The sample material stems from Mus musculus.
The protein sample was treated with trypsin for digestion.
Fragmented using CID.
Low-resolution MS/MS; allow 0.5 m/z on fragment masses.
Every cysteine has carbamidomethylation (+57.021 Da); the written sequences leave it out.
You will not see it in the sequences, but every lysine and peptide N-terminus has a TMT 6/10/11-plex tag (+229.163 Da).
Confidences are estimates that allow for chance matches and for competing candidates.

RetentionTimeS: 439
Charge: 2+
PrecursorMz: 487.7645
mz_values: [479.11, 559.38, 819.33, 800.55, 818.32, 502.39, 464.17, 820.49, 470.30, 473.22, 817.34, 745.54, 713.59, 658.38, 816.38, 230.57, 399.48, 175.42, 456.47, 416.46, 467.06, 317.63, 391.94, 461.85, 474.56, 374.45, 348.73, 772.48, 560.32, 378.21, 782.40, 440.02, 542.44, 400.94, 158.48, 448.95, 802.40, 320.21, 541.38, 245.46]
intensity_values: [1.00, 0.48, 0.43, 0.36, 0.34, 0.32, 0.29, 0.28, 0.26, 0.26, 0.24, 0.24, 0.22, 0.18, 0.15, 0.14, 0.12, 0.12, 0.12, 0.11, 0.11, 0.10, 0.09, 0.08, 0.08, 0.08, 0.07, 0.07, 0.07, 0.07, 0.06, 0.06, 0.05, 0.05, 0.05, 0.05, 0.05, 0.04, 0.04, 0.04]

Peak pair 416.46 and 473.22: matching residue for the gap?
Observed 56.76, residue mass 57.02, matched to glycine (G).

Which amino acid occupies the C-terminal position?
R (arginine).

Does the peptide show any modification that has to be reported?
The answer is no.

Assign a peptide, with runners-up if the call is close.
SGQGPGSR (high, 99%)

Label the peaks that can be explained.
175.42 is y1 | 374.45 is b2 | 416.46 is y4 | 473.22 is y5 | 474.56 is a3 | 479.11 is parent-18(2+) | 502.39 is b3 | 541.38 is b4-18 | 542.44 is b4-17 | 559.38 is b4 | 560.32 is b4 iso1 | 658.38 is y7 | 713.59 is b6 | 772.48 is a7 | 782.40 is b7-18 | 800.55 is b7